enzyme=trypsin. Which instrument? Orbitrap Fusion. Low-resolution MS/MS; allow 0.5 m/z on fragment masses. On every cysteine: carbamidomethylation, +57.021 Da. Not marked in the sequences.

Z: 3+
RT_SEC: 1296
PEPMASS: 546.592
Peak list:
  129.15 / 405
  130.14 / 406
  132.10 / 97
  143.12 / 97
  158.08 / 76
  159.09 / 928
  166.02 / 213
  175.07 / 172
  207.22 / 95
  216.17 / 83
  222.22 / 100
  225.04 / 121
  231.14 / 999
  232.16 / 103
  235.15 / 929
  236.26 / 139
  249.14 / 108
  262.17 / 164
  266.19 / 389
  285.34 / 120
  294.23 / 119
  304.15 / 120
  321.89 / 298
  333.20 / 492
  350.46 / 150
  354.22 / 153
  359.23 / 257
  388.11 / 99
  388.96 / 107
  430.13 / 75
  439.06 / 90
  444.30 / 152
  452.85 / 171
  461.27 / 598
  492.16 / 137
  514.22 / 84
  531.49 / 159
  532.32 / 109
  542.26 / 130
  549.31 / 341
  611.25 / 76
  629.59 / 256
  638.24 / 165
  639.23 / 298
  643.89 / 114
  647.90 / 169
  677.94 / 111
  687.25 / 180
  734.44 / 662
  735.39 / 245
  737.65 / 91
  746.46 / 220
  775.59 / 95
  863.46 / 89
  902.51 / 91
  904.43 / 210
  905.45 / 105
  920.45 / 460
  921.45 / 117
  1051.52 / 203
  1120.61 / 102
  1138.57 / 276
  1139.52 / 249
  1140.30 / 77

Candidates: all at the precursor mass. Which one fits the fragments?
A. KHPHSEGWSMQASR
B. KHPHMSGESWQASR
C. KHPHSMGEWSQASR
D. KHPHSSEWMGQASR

(C)
Totals of matched b and y ions: 11 for A, 17 for B, 19 for C and 12 for D.

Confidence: firm, 99%
Peak annotations:
231.14 y4 2+
159.09 imm. W
734.44 y6
461.27 y4
333.20 y3
920.45 y8
266.19 b2
1138.57 y10
1139.52 y10 isotope
735.39 y6 isotope
904.43 b8
1051.52 y9
175.07 y1
452.85 b8 2+
638.24 y11 2+
262.17 y2
294.23 b5 2+
921.45 y8 isotope
677.94 y12-H2O 2+
249.14 b2-NH3
905.45 b8 isotope
863.46 y7
158.08 y1-NH3